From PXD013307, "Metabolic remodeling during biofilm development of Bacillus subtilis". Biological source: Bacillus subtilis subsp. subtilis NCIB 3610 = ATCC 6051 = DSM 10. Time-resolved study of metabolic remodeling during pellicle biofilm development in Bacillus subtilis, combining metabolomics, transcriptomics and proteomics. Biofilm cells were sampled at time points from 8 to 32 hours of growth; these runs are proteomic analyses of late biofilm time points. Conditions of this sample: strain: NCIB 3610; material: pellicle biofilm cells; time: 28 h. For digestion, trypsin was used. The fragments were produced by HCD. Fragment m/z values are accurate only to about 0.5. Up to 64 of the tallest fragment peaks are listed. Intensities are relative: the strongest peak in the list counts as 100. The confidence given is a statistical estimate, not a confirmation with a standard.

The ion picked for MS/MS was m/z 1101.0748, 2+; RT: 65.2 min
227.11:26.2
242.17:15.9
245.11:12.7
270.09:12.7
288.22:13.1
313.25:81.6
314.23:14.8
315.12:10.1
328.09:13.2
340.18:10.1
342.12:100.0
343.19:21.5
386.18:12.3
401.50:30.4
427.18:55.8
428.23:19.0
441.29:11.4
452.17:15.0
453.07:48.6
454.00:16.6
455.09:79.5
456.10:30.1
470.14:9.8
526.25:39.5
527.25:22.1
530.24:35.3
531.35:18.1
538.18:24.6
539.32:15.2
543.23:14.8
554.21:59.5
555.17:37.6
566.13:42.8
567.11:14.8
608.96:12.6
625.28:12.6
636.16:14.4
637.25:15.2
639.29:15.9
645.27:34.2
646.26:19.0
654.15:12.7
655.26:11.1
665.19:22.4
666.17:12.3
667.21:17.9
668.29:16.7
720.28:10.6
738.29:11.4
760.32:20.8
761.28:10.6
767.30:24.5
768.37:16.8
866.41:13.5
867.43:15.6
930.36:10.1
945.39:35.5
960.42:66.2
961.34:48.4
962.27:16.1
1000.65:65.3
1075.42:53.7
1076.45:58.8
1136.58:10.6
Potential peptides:
- AIQPEDIVIFDSLDDEILR 99%
PTMs: none; Elemental formula: C98H157N23O34; Precursor mass error: +4.0 ppm; Intensity explained: 32%; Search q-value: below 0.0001; Protein's organism: Bacillus subtilis; Order not shown by the fragments: A1-Q3, P4-D6, I9-F10, S12-L13, E16-I17, L18-R19
Explained peaks: 288.22 y2+ | 530.24 y4+ | 645.27 y5+ | 760.32 y6+ | 960.42 y8+ | 1075.42 y9+ | 538.18 y9++ | 945.39 y16++ | 313.25 b3+ | 654.15 b6+ | 767.30 b7+ | 866.41 b8+ | 270.09 y2-H2O+ | 636.16 b6-H2O+ | 637.25 b6-NH3+ | 646.26 y5+ M+1 | 761.28 y6+ M+1 | 961.34 y8+ M+1